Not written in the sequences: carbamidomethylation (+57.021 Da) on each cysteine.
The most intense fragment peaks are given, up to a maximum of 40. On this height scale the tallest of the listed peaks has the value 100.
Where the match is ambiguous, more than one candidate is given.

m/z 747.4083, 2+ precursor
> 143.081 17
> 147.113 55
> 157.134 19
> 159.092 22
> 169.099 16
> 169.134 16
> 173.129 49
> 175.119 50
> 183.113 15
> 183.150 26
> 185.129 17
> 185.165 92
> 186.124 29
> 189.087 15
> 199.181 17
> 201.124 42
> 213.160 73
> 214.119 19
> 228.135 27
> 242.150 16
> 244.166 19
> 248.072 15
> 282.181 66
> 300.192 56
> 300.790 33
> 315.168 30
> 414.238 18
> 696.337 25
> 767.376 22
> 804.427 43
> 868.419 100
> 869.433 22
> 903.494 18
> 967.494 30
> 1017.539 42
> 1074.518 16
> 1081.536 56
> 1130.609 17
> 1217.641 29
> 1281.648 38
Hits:
1. VLSINVTASAM[Oxidation]MIK	low
2. VLSINVTASAMM[Oxidation]IK	low
Positional isomers that this scan does not fully resolve.
Source protein: Dehydrogenase/reductase SDR family member 4 (Dhrs4, Q8VID1)
Species: Rattus norvegicus
Identified fragments, taking the likeliest candidate: y8 at 868.419; a2 at 185.165; b2 at 213.160; b3-H2O at 282.181; y10 at 1081.536; b3 at 300.192; y1 at 147.113; internal LS-CO at 173.129; y8-CH4SO at 804.427; y10-CH4SO at 1017.539; internal LS at 201.124; y12 at 1281.648; internal SIN at 315.168; y9 at 967.494; internal NV-CO at 186.124; internal IN at 228.135; y6 at 696.337; y7 at 767.376; internal NV at 214.119; y9-CH4SO at 903.494; internal LS-H2O at 183.113

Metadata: The sample material stems from Rattus norvegicus. The digest was prepared with trypsin. For these measurements the instrument was Q Exactive and fragmentation was done by HCD.